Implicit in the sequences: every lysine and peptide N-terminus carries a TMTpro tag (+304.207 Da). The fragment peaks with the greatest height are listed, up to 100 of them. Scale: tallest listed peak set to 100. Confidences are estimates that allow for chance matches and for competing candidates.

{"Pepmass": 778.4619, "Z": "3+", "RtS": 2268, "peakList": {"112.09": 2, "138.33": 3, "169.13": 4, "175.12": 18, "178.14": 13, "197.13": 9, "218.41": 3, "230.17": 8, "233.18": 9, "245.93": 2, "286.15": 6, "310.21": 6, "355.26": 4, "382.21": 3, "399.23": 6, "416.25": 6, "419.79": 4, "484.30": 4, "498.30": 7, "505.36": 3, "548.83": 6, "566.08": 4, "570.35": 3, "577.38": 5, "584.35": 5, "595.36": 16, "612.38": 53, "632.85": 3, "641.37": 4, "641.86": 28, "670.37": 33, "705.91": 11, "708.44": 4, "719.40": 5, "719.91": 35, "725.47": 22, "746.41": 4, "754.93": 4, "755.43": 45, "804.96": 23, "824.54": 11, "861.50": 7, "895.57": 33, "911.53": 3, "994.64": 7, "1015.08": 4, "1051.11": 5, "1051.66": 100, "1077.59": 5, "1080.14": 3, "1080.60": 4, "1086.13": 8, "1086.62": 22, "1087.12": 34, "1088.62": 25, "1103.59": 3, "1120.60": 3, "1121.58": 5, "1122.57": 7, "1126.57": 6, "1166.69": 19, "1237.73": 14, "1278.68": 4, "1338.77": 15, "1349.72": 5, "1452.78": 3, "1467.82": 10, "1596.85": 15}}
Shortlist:
* KEQ[Deamidated]TADGVAVIPVLQR - high
PTMs: deamidation on Q3; Monoisotopic mass: 2332.3611 Da; Backbone bonds with an ion: 12 of 15; Precursor neutral mass: 2332.364 Da; Residues whose order the peaks leave open: P12-Q15
Peak identities: {"175.12": "y1", "612.38": "y5", "725.47": "y6", "824.54": "y7", "895.57": "y8", "994.64": "y9", "1051.66": "y10", "1166.69": "y11", "1237.73": "y12", "1338.77": "y13", "1467.82": "y14", "1596.85": "y15", "498.30": "b3++", "548.83": "b4++", "584.35": "b5++", "641.86": "b6++", "670.37": "b7++", "719.91": "b8++", "755.43": "b9++", "804.96": "b10++", "861.50": "b11++", "1080.14": "b15++", "286.15": "y2-NH3", "399.23": "y3-NH3", "595.36": "y5-NH3", "708.44": "y6-NH3", "632.85": "b6-H2O++", "169.13": "int. PV-CO", "197.13": "int. PV", "310.21": "int. VIP", "112.09": "immonium R-NH3"}

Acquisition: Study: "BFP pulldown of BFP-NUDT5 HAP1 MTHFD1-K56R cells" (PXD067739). Sample organism: Homo sapiens. Sample details: strain: HAP1; material: cells; genotype: MTHFD1 K56R; extract: BFP pulldown. Protein digestion was performed with trypsin. Which instrument and fragmentation? Orbitrap Fusion Lumos and HCD.